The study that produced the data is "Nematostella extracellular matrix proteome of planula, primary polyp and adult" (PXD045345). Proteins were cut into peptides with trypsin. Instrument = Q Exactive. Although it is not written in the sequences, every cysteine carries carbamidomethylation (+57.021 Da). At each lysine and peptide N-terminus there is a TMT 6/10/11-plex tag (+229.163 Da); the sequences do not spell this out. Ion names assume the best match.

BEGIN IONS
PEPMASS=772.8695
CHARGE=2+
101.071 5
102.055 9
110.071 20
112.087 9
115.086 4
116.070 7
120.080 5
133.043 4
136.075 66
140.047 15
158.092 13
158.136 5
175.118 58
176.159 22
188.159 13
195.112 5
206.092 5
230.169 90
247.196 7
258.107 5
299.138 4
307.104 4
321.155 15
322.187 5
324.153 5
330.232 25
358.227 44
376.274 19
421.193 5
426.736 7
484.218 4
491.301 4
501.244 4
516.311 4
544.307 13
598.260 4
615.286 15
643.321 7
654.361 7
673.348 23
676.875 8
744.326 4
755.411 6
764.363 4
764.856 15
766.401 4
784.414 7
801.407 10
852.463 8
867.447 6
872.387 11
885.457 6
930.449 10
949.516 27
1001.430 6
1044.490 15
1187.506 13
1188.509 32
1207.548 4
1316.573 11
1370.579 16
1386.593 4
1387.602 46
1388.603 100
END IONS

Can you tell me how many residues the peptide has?
Peptide length = 9 residues.

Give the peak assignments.
Q immonium	101.071
E immonium	102.055
R-NH3 immonium	112.087
Y immonium	136.075
y1-NH3+	158.092
y1+	175.118
whole tag	230.169
y2-NH3+	321.155
a1+	330.232
b1+	358.227
y3-NH3+	484.218
y3+	501.244
a2+	516.311
b2+	544.307
y4-NH3+	598.260
y4+	615.286
b3+	673.348
y5+	744.326
b4+	801.407
y6+	872.387
b5+	930.449
y7+	1001.430
b6+	1044.490
y8+	1187.506
b7+	1207.548

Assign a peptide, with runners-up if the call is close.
{"QWEQENYYR": "very high, 99%"}

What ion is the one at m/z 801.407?
The ion observed at m/z 801.407 is b4+. It represents the first 4 residues (QWEQ), charge 1+.